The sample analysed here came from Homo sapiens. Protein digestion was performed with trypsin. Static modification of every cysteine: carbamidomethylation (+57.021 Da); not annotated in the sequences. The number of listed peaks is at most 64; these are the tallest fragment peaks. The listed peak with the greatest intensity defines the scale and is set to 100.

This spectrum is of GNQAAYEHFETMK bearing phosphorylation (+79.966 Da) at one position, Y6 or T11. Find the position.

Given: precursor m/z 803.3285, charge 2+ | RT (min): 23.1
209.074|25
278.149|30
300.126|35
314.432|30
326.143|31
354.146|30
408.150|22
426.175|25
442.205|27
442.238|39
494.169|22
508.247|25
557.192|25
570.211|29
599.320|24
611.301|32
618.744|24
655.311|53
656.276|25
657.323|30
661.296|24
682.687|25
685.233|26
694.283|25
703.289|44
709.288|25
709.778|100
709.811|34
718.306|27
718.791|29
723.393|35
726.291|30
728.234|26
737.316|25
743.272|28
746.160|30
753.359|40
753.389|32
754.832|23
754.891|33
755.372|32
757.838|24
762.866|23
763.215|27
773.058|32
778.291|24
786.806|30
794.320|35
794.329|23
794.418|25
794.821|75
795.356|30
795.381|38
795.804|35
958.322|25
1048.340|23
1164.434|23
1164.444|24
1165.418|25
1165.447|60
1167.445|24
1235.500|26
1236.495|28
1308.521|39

The site turns out to be Y6: GNQAAY[+79.9663]EHFETMK. A modification at Y6 accounts for y4 at 508.247, y5 at 655.311 and b6 at 685.233, whereas one at T11 does not.

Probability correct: 0.98
Annotation: 794.821 [precursor-NH3++] | 655.311 [y5] | 300.126 [b3] | 794.320 [precursor-H2O++] | 278.149 [y2] | 354.146 [b4-NH3] | 1236.495 [y9 isotope] | 442.205 [b5] | 685.233 [b6] | 1235.500 [y9] | 508.247 [y4] | 709.288 [y11-NH3++] | 1164.444 [y8]